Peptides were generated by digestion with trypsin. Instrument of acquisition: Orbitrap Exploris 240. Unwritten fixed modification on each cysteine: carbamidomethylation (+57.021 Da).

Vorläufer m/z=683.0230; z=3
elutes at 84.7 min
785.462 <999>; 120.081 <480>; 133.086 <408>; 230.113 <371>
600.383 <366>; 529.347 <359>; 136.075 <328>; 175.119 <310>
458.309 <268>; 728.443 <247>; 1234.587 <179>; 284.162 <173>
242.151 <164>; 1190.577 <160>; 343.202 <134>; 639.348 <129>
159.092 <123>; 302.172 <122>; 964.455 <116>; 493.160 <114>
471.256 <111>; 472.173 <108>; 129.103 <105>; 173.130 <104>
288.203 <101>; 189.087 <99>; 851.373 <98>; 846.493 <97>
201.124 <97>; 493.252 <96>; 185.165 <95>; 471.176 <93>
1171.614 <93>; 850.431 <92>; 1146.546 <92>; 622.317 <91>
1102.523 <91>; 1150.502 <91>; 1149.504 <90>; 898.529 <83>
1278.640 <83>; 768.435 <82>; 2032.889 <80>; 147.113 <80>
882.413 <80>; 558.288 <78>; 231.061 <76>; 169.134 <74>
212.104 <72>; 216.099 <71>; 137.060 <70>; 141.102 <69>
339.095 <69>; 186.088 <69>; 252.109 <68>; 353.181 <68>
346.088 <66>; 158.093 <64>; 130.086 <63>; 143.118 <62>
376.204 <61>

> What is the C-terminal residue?
Arginine (R).

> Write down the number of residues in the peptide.
19 amino acid residues.

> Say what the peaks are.
- 175.119: y1
- 288.203: y2
- 458.309: y4
- 529.347: y5
- 600.383: y6
- 728.443: y7
- 785.462: y8
- 622.317: y12 2+
- 230.113: b2
- 471.256: b4
- 558.288: b5
- 1149.504: b10
- 158.093: y1-NH3
- 768.435: y8-NH3
- 212.104: b2-H2O
- 639.348: b6-H2O
- 186.088: internal GQ
- 216.099: internal QS
- 231.061: internal DD
- 242.151: internal QL
- 346.088: internal DDD
- 120.081: immonium F
- 1150.502: b10 iso1

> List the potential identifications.
TQLQSVFDDDIGQAAGLLR
Probability: 99%